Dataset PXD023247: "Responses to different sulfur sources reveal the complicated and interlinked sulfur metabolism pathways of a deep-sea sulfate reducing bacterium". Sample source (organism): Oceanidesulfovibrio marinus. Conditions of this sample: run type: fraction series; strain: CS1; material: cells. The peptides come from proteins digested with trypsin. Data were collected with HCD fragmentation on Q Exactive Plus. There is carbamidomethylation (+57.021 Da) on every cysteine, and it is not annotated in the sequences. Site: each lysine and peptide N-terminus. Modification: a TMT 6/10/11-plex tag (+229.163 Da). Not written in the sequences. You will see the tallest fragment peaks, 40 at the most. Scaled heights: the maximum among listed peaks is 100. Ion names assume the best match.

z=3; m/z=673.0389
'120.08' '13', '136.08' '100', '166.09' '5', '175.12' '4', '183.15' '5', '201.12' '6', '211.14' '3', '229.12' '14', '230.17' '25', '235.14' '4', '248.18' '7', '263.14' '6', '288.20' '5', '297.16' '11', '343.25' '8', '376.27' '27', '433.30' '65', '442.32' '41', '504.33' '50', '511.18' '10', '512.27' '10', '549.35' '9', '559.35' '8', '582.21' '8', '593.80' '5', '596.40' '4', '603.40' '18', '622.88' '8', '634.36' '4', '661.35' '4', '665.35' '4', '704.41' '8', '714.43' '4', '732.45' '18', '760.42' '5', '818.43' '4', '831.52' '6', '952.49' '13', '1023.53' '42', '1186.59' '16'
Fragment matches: immonium Y (136.08), VE-CO internal (201.12), VE internal (229.12), cleaved tag (230.17), YV-CO internal (235.14), YV internal (263.14), b1 (343.25), y1 (376.27), y2 (433.30), b2 (442.32), y3 (504.33), PGSN[Ammonia-loss]GD internal (511.18), b4 (596.40), y4 (603.40), y5-H2O (714.43), y5 (732.45), y6 (831.52), b8 (952.49), b9 (1023.53), b10 (1186.59)
Candidates, best first:
1) IVPGSN[Ammonia-loss]GDAYVEVAGK (likely)